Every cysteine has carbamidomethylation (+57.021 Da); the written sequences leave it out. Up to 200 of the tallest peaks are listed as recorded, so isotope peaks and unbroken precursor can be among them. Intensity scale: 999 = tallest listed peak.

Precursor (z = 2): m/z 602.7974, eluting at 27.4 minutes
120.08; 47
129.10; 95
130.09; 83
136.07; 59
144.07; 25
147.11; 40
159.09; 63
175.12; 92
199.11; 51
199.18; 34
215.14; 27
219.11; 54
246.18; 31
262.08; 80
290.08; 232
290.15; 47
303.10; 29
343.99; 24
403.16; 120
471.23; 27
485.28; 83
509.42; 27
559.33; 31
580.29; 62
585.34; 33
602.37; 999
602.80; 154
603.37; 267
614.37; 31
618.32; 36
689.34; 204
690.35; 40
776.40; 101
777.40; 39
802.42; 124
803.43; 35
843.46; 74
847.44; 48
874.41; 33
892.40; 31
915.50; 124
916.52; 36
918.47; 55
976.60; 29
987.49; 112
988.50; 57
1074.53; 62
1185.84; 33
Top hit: CELIAEQDVK, confident, 99%
PTMs: only the fixed ones; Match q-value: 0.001; From protein: Serine/threonine-protein phosphatase 4 catalytic subunit 1 (pph-4.1, Q9XW79); Location: 42-51; Species: Caenorhabditis elegans; Order not fixed by the main ion series: C1-E2, A5-D8
Ions assigned:
129.10,y1-H2O
130.09,y1-NH3
147.11,y1
246.18,y2
262.08,a2
290.08,b2
403.16,b3
689.34,y6
690.35,y6 13C
802.42,y7
803.43,y7 13C
915.50,y8

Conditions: Material from Caenorhabditis elegans was analysed. Sample details: material: embryos; treatment: heat stress (26 °C); extract: GFP-Trap immunoprecipitation. Proteins were proteolysed with trypsin. These are HCD spectra acquired on Orbitrap Exploris 480.